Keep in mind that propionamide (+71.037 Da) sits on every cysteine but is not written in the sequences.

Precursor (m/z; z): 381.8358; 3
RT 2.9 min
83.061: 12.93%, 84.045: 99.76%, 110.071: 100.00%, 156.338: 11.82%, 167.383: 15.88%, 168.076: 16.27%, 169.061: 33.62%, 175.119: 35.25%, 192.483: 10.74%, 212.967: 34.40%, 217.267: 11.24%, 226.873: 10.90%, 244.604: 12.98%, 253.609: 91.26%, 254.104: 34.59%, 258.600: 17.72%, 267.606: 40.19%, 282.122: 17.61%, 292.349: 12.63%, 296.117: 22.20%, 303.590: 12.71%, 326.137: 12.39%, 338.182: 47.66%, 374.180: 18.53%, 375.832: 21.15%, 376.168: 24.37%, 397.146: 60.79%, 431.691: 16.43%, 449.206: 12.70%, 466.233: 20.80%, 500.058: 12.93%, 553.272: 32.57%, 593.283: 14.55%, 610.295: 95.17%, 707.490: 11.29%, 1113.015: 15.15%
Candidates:
- QGND[Dehydrated]HGSQYR (fairly high)
PTMs: dehydration on D4
Calculated mass: 1142.4853 Da
Precursor mass error: +0.2 ppm
Cleavages seen: 5 of 9
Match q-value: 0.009
Organism: Bos taurus
Peak assignments: 175.119 y(1) +R | 338.182 y(2) +Y | 553.272 y(4) +SQ | 610.295 y(5) +G | 374.180 y(6)++ +H | 397.146 b(4) | 267.606 b(5)++ +H | 296.117 b(6)++ +G | 168.076 b(2)-H2O | 169.061 b(2)-NH3 | 282.122 b(3)-H2O | 258.600 b(5)-H2O++ | 375.832 parent-H2O+++ | 84.045 Q-NH3 immonium | 110.071 H immonium | 376.168 parent-H2O+++ iso1

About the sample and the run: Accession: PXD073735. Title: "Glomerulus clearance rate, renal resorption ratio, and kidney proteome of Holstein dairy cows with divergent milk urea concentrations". Sample: Bos taurus. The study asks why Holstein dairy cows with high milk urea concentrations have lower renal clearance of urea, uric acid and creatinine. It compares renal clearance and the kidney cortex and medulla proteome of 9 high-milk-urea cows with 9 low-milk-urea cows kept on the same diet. Conditions of this sample: strain: German Holstein; material: kidney cortex and medulla; medium: total mixed ration, 15% crude protein. Digested with trypsin. The spectra were recorded on Q Exactive HF.